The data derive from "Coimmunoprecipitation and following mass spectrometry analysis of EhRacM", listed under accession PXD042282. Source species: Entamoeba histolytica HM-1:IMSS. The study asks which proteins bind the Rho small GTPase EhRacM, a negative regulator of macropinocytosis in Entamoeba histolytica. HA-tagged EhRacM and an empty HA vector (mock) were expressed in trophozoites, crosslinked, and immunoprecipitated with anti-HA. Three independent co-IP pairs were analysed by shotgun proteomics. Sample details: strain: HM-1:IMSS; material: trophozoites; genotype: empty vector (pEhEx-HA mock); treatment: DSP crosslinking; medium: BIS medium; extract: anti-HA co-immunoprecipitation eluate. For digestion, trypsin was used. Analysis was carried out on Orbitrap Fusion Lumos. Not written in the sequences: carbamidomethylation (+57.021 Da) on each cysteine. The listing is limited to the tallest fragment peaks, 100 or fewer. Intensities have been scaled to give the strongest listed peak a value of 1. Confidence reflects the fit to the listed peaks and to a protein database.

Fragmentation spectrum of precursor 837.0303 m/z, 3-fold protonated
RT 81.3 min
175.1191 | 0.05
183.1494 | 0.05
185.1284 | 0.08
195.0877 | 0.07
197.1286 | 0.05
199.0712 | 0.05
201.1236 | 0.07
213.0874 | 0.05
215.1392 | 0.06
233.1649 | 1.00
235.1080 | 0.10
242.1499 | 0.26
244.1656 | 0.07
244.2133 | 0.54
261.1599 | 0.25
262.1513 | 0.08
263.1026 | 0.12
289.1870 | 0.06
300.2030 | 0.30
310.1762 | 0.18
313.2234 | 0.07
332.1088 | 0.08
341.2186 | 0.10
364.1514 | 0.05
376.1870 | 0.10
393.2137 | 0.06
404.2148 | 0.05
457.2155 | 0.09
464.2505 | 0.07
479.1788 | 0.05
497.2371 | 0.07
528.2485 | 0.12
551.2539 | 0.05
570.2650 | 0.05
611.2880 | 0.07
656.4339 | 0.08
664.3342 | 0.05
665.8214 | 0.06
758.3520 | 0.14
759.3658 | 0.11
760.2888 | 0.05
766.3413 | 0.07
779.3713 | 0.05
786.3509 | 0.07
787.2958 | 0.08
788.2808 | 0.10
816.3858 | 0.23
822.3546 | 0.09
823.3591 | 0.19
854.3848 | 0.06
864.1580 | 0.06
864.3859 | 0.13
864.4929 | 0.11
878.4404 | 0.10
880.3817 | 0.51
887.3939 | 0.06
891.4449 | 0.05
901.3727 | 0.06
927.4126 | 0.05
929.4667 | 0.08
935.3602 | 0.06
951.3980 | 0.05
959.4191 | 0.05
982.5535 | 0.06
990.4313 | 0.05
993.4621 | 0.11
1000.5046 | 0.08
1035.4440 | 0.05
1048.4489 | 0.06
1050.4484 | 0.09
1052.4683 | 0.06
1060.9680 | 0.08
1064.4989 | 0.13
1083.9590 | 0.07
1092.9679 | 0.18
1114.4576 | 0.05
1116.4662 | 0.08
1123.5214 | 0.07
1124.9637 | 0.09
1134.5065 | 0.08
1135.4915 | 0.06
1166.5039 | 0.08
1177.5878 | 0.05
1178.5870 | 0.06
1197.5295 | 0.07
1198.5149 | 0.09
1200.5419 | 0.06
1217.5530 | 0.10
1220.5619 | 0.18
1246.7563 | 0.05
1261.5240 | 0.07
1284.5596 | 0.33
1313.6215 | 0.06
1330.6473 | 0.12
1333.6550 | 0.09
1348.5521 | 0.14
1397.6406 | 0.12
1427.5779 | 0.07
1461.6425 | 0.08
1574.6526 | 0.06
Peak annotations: 175.1191 is y1, 1261.5240 is y10, 1461.6425 is y12, 199.0712 is b2, 1048.4489 is b9, 1135.4915 is b10, 854.3848 is b15++, 1114.4576 is y9-H2O
First choice: (-17.03)-QSKCQNGYVSIEGICHNCSER
Probability: 90%
Elemental formula: C100H157N33O37S3; Precursor error: +4.4 ppm; Backbone bonds with an ion: 6 of 20; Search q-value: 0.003; Protein's organism: Entamoeba histolytica; Order not shown by the fragments: Q1-S2, K3-V9, E12-C15, H16-E20
Apparently also in the isolation window: GLAVMNTFGPDNIIAIGGGSAM(+15.99)DAAK/3 at m/z 836.41, with 242.1499 is b3, 289.1870 is y3, 341.2186 is b4, 404.2148 is y4, 551.2539 is y5, 766.3413 is y8, 891.4449 is b9, 1330.6473 is b13